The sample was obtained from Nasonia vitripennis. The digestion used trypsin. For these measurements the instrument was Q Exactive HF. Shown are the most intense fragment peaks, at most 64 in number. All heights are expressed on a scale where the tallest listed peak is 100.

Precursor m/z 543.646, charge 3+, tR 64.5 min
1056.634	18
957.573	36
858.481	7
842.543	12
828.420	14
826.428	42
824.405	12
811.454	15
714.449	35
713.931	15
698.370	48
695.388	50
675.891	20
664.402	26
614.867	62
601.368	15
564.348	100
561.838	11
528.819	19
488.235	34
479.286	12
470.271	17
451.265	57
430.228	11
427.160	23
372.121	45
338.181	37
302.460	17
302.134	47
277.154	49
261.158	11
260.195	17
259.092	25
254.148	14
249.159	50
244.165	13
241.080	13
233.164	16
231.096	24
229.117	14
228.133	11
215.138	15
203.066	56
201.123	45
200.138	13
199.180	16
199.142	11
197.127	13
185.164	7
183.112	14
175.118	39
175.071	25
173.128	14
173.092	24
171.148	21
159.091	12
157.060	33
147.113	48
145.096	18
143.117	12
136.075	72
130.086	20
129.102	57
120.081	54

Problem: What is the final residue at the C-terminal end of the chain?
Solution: Lysine, K.

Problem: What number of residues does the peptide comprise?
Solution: Residue count: 15.

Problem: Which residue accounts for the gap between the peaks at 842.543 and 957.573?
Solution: Observed 115.030, residue mass 115.027, matched to aspartate (D).

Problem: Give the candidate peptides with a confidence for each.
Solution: SDVVTAVDKLNLNIK
Match confidence: 0.99

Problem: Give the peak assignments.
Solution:
| m/z | ion |
|---|---|
| 129.102 | y(1)-H2O |
| 130.086 | y(1)-NH3 |
| 147.113 | y(1) |
| 175.071 | a(2) |
| 203.066 | b(2) |
| 244.165 | y(4)++ |
| 260.195 | y(2) |
| 302.134 | b(3) |
| 479.286 | y(8)++ |
| 528.819 | y(9)++ |
| 564.348 | y(10)++ |
| 601.368 | y(5) |
| 614.867 | y(11)++ |
| 664.402 | y(12)++ |
| 713.931 | y(13)++ |
| 714.449 | y(6) |
| 842.543 | y(7) |
| 957.573 | y(8) |
| 1056.634 | y(9) |

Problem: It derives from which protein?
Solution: Translation initiation factor eIF2B subunit gamma (100117574, A0A7M6W5N7), residues 65 to 79.